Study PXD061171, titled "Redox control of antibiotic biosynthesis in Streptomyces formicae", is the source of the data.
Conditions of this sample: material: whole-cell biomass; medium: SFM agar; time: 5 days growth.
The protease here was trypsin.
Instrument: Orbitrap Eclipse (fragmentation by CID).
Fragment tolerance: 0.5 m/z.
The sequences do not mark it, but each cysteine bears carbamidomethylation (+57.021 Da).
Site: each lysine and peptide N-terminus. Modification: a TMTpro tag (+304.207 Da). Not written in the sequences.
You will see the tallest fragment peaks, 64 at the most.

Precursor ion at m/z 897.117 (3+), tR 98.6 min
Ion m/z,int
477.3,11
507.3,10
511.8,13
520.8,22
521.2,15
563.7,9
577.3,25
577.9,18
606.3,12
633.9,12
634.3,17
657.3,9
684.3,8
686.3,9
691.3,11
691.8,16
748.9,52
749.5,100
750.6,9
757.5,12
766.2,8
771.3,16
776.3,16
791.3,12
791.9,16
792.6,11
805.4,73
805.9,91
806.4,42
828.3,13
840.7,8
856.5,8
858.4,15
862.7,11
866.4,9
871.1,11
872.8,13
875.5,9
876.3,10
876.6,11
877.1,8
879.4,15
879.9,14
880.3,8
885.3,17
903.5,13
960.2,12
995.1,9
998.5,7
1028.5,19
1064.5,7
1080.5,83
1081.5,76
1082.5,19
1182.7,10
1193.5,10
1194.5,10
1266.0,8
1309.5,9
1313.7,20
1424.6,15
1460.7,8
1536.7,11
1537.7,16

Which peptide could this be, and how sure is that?
GDEPLSHILDDIPVLSGNGEHNG
Estimated probability: 99%

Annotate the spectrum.
477.3 -> b2, 520.8 -> b7^2+, 577.3 -> b8^2+, 606.3 -> b3, 633.9 -> b9^2+, 684.3 -> y7, 691.3 -> b10^2+, 748.9 -> b11^2+, 771.3 -> y8, 805.4 -> b12^2+, 866.4 -> y9-H2O or b22-H2O^3+, 875.5 -> a6, 903.5 -> b6 or b14^2+, 960.2 -> b15^2+, 1080.5 -> y11, 1193.5 -> y12, 1536.7 -> y15

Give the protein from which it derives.
RdlB protein (KY5_2866c, A0A291Q8X5), residues 115 to 137.

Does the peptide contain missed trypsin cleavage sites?
Count: 0.

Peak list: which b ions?
b2, b3, b7, b8, b9, b10, b11, b12 and b15.